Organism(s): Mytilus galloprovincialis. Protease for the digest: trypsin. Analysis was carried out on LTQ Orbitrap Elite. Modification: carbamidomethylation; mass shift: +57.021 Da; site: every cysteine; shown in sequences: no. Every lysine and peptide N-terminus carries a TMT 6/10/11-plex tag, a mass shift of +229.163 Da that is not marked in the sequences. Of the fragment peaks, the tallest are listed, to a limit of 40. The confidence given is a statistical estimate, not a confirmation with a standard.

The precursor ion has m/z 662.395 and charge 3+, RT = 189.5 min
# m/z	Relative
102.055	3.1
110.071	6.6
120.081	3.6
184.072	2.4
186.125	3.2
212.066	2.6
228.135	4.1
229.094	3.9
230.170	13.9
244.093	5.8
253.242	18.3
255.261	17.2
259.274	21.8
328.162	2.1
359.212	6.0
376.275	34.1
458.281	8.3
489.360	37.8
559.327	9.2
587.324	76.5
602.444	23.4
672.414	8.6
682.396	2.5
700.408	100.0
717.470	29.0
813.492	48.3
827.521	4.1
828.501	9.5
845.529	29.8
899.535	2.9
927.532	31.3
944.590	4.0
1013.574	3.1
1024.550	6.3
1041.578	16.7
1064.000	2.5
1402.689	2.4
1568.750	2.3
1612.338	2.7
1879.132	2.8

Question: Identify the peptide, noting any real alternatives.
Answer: EVEIINNVQDLLK - 99%

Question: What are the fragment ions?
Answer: b4 at 700.408 | b3 at 587.324 | b5 at 813.492 | y2 at 489.360 | y1 at 376.275 | b6 at 927.532 | y5 at 845.529 | y4 at 717.470 | y3 at 602.444 | b7 at 1041.578 | tag ion at 230.170 | y5-NH3 at 828.501 | a3 at 559.327 | a4 at 672.414 | b2 at 458.281 | b7-NH3 at 1024.550 | b1 at 359.212 | internal QD at 244.093 | internal IN at 228.135 | y5-H2O at 827.521 | y6 at 944.590 | internal NN at 229.094 | immonium E at 102.055 | a6 at 899.535 | b4-H2O at 682.396 | internal NNV at 328.162

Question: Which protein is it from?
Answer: Tektin (MGAL_10B089700, A0A8B6FPY5), residues 181 to 193.

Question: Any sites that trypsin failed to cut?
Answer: It has none.

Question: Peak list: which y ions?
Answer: y1, y2, y3, y4, y5 and y6.